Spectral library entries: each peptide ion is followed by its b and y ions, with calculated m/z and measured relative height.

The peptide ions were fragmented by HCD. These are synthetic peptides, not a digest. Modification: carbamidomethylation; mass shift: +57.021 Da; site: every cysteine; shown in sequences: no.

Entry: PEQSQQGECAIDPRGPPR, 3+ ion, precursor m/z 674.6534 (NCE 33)
<peaks>
peak 175.119 1 (y1+)
peak 227.103 10 (b2+)
peak 340.204 100 (y6++)
peak 355.161 8 (b3+)
peak 369.224 2 (y3+)
peak 397.717 1 (y7++)
peak 426.246 3 (y4+)
peak 442.193 2 (b4+)
peak 454.259 1 (y8++)
peak 489.778 1 (y9++)
peak 569.793 4 (y10++)
peak 570.252 2 (b5+)
peak 634.314 2 (y11++)
peak 662.825 11 (y12++)
peak 679.400 28 (y6+)
peak 698.310 2 (b6+)
peak 726.854 8 (y13++)
peak 790.884 3 (y14++)
peak 834.400 11 (y15++)
peak 884.374 1 (b8+)
peak 898.429 8 (y16++)
peak 962.950 4 (y17++)
peak 1115.442 1 (b10+)
peak 1228.526 1 (b11+)
peak 1343.553 4 (b12+)
</peaks>

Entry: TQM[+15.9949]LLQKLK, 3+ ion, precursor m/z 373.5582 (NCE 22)
<peaks>
peak 147.113 28 (y1+)
peak 194.650 1 (y3++)
peak 230.114 24 (b2+)
peak 258.679 3 (y4++)
peak 260.197 16 (y2+)
peak 315.221 7 (y5++)
peak 371.763 11 (y6++)
peak 377.149 14 (b3+)
peak 388.292 16 (y3+)
peak 430.239 10 (b7++)
peak 445.281 100 (y7++)
peak 486.781 5 (b8++)
peak 490.233 23 (b4+)
peak 509.310 45 (y8++)
peak 516.350 30 (y4+)
peak 603.317 3 (b5+)
peak 629.434 9 (y5+)
peak 731.376 2 (b6+)
peak 742.519 3 (y6+)
peak 859.471 4 (b7+)
</peaks>

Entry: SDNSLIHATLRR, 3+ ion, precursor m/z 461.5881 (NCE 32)
<peaks>
peak 175.119 46 (y1+)
peak 203.066 29 (b2+)
peak 308.698 5 (y5++)
peak 377.228 39 (y6++)
peak 404.141 2 (b4+)
peak 433.770 54 (y7++)
peak 490.312 42 (y8++)
peak 533.828 59 (y9++)
peak 545.352 3 (y4+)
peak 590.849 100 (y10++)
peak 616.389 10 (y5+)
peak 648.363 27 (y11++)
peak 753.448 3 (y6+)
</peaks>

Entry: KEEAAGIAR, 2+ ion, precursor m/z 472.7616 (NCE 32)
<peaks>
peak 175.119 43 (y1+)
peak 246.156 6 (y2+)
peak 258.145 14 (b2+)
peak 387.187 4 (b3+)
peak 416.262 19 (y4+)
peak 487.299 23 (y5+)
peak 558.336 48 (y6+)
peak 586.283 4 (b6+)
peak 687.378 95 (y7+)
peak 816.421 100 (y8+)
</peaks>

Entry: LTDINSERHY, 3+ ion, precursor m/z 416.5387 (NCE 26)
<peaks>
peak 182.081 5 (y1+)
peak 215.139 10 (b2+)
peak 330.166 2 (b3+)
peak 403.183 8 (y6++)
peak 459.725 22 (y7++)
peak 475.241 3 (y3+)
peak 517.239 54 (y8++)
peak 567.762 100 (y9++)
peak 604.284 5 (y4+)
peak 691.316 11 (y5+)
peak 805.359 22 (y6+)
peak 918.443 5 (y7+)
</peaks>

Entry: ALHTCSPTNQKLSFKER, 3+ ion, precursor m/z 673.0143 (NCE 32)
<peaks>
peak 175.119 57 (y1+)
peak 185.128 5 (b2+)
peak 322.187 52 (b3+)
peak 390.224 6 (y6++)
peak 423.235 13 (b4+)
peak 432.257 7 (y3+)
peak 454.272 14 (y7++)
peak 575.322 10 (y9++)
peak 579.325 15 (y4+)
peak 583.266 6 (b5+)
peak 666.357 79 (y5+)
peak 670.298 19 (b6+)
peak 674.373 31 (y11++)
peak 676.343 11 (b12++)
peak 717.889 26 (y12++)
peak 779.441 100 (y6+)
peak 797.904 35 (y13++)
peak 848.428 72 (y14++)
peak 868.398 7 (b8+)
peak 907.536 27 (y7+)
peak 916.957 21 (y15++)
peak 982.441 6 (b9+)
peak 1035.595 8 (y8+)
peak 1110.500 8 (b10+)
peak 1149.637 7 (y9+)
peak 1347.738 5 (y11+)
</peaks>

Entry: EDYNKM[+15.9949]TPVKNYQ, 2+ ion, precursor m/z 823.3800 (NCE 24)
<peaks>
peak 147.076 27 (y1+)
peak 245.077 9 (b2+)
peak 310.140 45 (y2+)
peak 408.140 8 (b3+)
peak 424.183 26 (y3+)
peak 522.183 11 (b4+)
peak 547.745 2 (b9++)
peak 552.278 54 (y4+)
peak 562.792 7 (y9++)
peak 611.792 5 (b10++)
peak 619.814 18 (y10++)
peak 650.278 13 (b5+)
peak 651.346 3 (y5+)
peak 668.814 29 (b11++)
peak 701.345 89 (y11++)
peak 748.399 79 (y6+)
peak 750.345 100 (b12++)
peak 758.859 21 (y12++)
peak 797.313 20 (b6+)
peak 849.446 31 (y7+)
peak 898.361 39 (b7+)
peak 996.482 25 (y8+)
peak 1094.482 24 (b9+)
peak 1124.577 9 (y9+)
peak 1222.577 25 (b10+)
peak 1238.620 3 (y10+)
peak 1336.620 8 (b11+)
peak 1499.683 6 (b12+)
</peaks>

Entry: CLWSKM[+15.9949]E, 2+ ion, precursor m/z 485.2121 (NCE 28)
<peaks>
peak 148.060 9 (y1+)
peak 274.122 63 (b2+)
peak 295.096 29 (y2+)
peak 348.655 4 (y5++)
peak 405.197 2 (y6++)
peak 411.685 2 (b6++)
peak 423.191 30 (y3+)
peak 460.201 13 (b3+)
peak 510.223 52 (y4+)
peak 547.233 5 (b4+)
peak 675.328 4 (b5+)
peak 696.302 100 (y5+)
peak 809.386 7 (y6+)
peak 822.364 2 (b6+)
</peaks>